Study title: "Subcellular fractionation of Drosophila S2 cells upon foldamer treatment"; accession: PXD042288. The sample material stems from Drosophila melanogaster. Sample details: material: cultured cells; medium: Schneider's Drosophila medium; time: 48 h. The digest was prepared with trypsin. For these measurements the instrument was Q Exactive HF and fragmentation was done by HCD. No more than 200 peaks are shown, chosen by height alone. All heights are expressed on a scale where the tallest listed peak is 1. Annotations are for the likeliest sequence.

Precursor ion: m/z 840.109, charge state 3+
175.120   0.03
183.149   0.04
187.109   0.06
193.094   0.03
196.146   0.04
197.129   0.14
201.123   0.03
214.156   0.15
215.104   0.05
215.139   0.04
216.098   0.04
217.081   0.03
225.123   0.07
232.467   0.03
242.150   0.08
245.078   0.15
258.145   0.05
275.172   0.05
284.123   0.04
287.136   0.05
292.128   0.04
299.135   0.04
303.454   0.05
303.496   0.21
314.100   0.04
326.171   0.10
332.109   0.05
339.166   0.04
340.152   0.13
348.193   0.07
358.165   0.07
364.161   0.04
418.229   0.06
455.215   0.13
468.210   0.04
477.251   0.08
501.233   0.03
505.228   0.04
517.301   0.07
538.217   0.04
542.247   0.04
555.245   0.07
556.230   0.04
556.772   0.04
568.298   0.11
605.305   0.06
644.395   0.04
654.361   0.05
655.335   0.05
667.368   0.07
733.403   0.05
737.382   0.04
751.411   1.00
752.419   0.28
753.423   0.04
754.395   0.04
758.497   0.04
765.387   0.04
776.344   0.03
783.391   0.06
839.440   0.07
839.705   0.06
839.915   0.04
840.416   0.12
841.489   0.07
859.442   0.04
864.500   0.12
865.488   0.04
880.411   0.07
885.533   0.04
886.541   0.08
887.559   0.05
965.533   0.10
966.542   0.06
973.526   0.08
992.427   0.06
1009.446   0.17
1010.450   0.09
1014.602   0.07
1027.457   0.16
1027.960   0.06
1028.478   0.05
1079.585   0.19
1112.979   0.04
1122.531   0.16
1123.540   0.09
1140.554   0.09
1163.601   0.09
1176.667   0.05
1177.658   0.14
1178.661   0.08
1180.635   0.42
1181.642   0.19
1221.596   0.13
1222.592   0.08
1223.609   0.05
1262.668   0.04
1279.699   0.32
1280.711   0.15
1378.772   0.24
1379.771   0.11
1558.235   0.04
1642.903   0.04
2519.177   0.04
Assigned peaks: 275.172 y2 +QK | 517.301 y4 +EI | 654.361 y5 +H | 751.411 y6 +P | 864.500 y7 +I | 965.533 y8 +T | 1079.585 y9 +N | 1180.635 y10 +T | 1279.699 y11 +V | 1378.772 y12 +V | 973.526 y17(2+) | 242.150 b2 +QL | 783.391 b7 | 1027.457 b9 +DE | 1140.554 b10 +I | 258.145 y2-NH3 | 733.403 y6-H2O | 1163.601 y10-NH3 | 1262.668 y11-NH3 | 225.123 b2-NH3 | 339.166 b3-H2O | 340.152 b3-NH3 | 468.210 b4-H2O | 555.245 b5-H2O | 556.230 b5-NH3 | 765.387 b7-H2O | 880.411 b8-H2O | 1009.446 b9-H2O | 1122.531 b10-H2O | 1221.596 b11-H2O | 214.156 a2 | 197.129 internal TI-H2O | 201.123 internal VT | 215.139 internal TI | 216.098 internal TN | 217.081 internal ES | 245.078 internal DE | 314.100 internal DES-H2O | 326.171 internal PID | 332.109 internal DES | 358.165 internal LDE | 364.161 internal PHE | 455.215 internal PIDE | 568.298 internal PIDEI | 605.305 internal PHEIQ | 667.368 internal PIDEIV | 752.419 y6 iso1 | 753.423 y6 iso2 | 966.542 y8 iso1 | 1010.450 b9-H2O iso1 | 1123.540 b10-H2O iso1 | 1181.642 y10 iso1 | 1222.592 b11-H2O iso1 | 1280.711 y11 iso1 | 1379.771 y12 iso1
Sequence: QLDESPIDEIVVTNTIPHEIQK
Match probability: 99%
Intensity explained: 71%; Bond coverage: 14 of 21; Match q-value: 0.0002; From protein: GH23275p (Dmel\CG2246, Q9VA53); Residues: 346-367; Protein's organism: Drosophila melanogaster; Precursor neutral mass: 2517.305 Da; Order not fixed by the main ion series: Q1-L2, D3-S5, P6-I7, D8-E9, E19-I20, Q21-K22
Another precursor seems to contribute: DVSAQYQGALLLGDVK (2+, m/z 838.95): 215.104 b2 | 418.229 y4 | 501.233 b5 | 644.395 y6 | 1176.667 y11